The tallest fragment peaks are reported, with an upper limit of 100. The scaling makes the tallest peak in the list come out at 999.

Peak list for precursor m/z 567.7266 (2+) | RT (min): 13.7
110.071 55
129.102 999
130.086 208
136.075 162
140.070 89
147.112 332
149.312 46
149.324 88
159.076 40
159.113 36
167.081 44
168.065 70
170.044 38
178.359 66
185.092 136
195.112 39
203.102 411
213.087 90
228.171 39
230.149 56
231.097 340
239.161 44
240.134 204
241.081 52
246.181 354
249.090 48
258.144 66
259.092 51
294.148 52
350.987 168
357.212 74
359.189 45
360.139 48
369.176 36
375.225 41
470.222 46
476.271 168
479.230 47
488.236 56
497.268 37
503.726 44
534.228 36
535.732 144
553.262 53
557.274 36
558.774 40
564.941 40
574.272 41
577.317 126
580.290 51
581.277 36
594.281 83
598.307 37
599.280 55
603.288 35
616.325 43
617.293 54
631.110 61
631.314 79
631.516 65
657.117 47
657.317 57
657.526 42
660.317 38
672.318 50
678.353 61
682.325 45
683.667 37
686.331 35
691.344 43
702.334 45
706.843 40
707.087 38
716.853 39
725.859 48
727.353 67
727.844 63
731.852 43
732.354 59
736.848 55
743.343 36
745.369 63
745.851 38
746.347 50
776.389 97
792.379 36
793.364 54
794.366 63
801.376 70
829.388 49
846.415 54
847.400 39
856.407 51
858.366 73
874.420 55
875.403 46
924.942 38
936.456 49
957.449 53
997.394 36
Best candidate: M[Oxidation]EDYNTAM[Oxidation]K
Confidence: 90%
PTMs: oxidation on M1 and oxidation on M8; Calculated monoisotopic mass: 1133.4369 Da; Explained intensity: 26%; Bond coverage: 4 of 8; Observed mass: 1133.439 Da
Fragment assignments:
- y1+, 147.112
- y2+, 294.148
- y6+, 743.343
- y7+, 858.366
- y1-H2O+, 129.102
- y1-NH3+, 130.086
- y2-CH4SO+, 230.149
- y7-CH4SO+, 794.366
- b2-CH4SO+, 213.087
- a2+, 249.090
- imm. Y, 136.075

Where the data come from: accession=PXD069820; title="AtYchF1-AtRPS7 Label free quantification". Species: Arabidopsis thaliana. Sample conditions: material: whole seedlings; time: 11 days old. Proteolytic enzyme: trypsin. Instrument: Orbitrap Fusion Lumos, HCD.